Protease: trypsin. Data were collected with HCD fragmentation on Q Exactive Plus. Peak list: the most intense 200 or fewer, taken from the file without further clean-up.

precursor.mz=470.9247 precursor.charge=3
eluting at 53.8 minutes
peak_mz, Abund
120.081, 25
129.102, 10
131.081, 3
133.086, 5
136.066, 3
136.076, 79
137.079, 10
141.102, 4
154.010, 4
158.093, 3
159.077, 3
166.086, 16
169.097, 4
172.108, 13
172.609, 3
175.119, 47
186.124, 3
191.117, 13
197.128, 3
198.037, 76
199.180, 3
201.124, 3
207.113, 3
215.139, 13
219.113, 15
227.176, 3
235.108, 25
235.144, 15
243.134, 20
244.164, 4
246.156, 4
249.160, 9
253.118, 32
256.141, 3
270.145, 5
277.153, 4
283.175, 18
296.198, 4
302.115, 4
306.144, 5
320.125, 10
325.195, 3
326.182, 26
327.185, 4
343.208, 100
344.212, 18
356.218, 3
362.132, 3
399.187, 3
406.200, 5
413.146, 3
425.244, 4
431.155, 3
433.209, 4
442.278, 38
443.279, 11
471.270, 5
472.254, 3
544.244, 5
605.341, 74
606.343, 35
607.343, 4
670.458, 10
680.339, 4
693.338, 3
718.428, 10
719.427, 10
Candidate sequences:
- LEYSSLLYVPAR, 99%
Mods: none
Monoisotopic mass: 1409.7555 Da
Precursor mass error: -2.3 ppm
Bonds covered: 8 of 11
Neutral mass: 1409.752 Da
Residues whose order the peaks leave open: L1-E2, S4-L6
Marked peaks:
mz,ion
136.076,imm(Y)
137.079,imm(Y) iso1
141.102,int. PA-CO
158.093,y1-NH3+
169.097,int. PA
172.108,y3++
172.609,y3++ iso1
175.119,y1+
197.128,int. VP
199.180,int. LL-CO
201.124,int. SL
215.139,a2+
227.176,int. LL
243.134,b2+
246.156,y2+
249.160,int. LY-CO
277.153,int. LY
326.182,y3-NH3+
327.185,y3-NH3+ iso1
343.208,y3+
344.212,y3+ iso1
406.200,b3+
442.278,y4+
443.279,y4+ iso1
605.341,y5+
606.343,y5+ iso1
607.343,y5+ iso2
693.338,b6+
718.428,y6+